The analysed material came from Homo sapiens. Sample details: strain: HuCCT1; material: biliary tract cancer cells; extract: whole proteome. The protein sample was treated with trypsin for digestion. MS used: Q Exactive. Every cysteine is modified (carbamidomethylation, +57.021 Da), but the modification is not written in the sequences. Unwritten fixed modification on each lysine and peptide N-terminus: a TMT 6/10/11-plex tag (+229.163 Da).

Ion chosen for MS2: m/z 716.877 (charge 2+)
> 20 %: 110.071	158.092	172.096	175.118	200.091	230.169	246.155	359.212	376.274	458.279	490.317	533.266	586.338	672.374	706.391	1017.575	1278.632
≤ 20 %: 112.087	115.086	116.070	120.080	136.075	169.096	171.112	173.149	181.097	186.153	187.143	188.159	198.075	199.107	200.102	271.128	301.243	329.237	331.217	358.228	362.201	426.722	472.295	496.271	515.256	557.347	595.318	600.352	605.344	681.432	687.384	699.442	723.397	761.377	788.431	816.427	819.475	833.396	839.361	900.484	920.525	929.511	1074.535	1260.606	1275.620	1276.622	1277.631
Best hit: ELQSQ(+0.98)IQ(+0.98)EAR (confident, 99%)
Modified residues: deamidation on Q5 and deamidation on Q7
Formula: C57[13C]4H102N15[15N]O23
Calculated monoisotopic mass: 1431.7408 Da
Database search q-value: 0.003
Taxon: Homo sapiens
Observed mass: 1431.739 Da
Matched peaks:
ion	m/z
imm(R-NH3)	112.087
y1-NH3+	158.092
y1+	175.118
cleaved tag	230.169
y2+	246.155
a1+	331.217
b1+	359.212
b2+	472.295
b3+	600.352
b4+	687.384
a5+	788.431
b5+	816.427
y7+	833.396
b6+	929.511
y9+	1074.535